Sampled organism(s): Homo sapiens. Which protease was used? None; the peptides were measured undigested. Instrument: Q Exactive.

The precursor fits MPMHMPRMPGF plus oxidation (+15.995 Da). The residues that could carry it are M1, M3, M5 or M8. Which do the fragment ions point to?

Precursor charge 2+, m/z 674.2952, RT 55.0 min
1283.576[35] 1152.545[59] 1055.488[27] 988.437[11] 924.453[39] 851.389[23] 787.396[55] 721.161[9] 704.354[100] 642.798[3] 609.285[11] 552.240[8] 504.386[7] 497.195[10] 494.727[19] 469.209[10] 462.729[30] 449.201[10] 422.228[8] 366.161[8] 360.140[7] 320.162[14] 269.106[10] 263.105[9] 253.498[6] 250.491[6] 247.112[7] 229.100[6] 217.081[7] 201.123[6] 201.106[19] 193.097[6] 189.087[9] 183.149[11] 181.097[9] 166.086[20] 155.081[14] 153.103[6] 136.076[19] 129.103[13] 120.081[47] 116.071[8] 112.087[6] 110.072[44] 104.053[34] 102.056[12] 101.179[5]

The site is M5, and the peptide is written MPMHM(+15.99)PRMPGF. Looking at y8++ at 494.727, y7 at 851.389 and y8 at 988.437, the match is with M5, not with M3. The observation of b7++ at 449.201 and y6 at 704.354 is consistent with M5 and inconsistent with M8. The ion evidence from y8++ at 494.727, y7 at 851.389 and y8 at 988.437 matches a modified M5 and not a modification on M1.

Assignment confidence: 99%
Fragment matches:
immonium M	104.053
immonium H	110.072
immonium R-NH3	112.087
immonium F	120.081
int PG	155.081
y1	166.086
a2	201.106
b2	229.100
int MH	269.106
y3	320.162
b3	360.140
int PMH	366.161
b7++	449.201
y8-CH4SO++	462.729
y8++	494.727
b4	497.195
y6	704.354
y7-CH4SO	787.396
y7	851.389
y8-CH4SO	924.453
y8	988.437
y9-CH4SO	1055.488
y10-CH4SO	1152.545